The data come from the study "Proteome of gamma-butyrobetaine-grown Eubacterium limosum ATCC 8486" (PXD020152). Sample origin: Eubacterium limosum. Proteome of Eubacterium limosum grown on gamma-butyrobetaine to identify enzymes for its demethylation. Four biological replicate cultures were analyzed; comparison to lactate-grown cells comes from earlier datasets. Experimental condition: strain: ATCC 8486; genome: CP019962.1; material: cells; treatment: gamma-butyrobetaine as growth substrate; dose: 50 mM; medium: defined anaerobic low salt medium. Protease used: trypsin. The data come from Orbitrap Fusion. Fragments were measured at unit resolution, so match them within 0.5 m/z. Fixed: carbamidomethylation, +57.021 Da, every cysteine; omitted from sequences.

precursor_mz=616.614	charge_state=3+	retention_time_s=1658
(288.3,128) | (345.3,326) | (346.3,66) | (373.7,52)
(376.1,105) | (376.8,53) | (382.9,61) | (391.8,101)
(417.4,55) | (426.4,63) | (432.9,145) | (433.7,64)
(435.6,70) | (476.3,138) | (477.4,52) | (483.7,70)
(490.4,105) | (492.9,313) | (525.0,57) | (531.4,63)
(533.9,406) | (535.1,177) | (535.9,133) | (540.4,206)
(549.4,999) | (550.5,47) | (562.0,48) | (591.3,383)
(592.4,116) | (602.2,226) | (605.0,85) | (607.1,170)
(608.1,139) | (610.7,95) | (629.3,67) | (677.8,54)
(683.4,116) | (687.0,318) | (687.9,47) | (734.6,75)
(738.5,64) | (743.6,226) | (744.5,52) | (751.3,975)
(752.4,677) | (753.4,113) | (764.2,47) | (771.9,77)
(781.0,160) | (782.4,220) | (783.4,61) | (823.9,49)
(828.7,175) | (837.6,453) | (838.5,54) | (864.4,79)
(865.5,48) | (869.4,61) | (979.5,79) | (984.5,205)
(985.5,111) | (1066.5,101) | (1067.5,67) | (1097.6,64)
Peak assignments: y2 +LR = 288.3, y3 +G = 345.3, y4 +M = 476.3, y5 +D = 591.3, y6 +C = 751.3, y6^2+ = 376.1, y7 +L = 864.4, y7^2+ = 432.9, y8 +D = 979.5, y8^2+ = 490.4, y9 +S = 1066.5, y9^2+ = 533.9, b6 = 683.4, b7 +V = 782.4, b7^2+ = 391.8, b8 +S = 869.4, b9 +D = 984.5, b9^2+ = 492.9, b10 +L = 1097.6, b10^2+ = 549.4, b11^2+ +C = 629.3, b12^2+ +D = 687.0, b14^2+ +MG = 781.0, b15^2+ +L = 837.6, b8-H2O^2+ = 426.4, b10-H2O^2+ = 540.4, b13-H2O^2+ = 743.6, b14-H2O^2+ = 771.9, b15-H2O^2+ = 828.7, parent-H2O^3+ = 610.7, y4 iso1 = 477.4, y5 iso1 = 592.4, b7 iso1 = 783.4, y7 iso1 = 865.5, b9 iso1 = 985.5, y9 iso1 = 1067.5
Assignment: VHEESTVSDLCDMGLR
P(correct): 99%
Formula: C74H122N22O29S2
Stretches of unproven order: V1-T6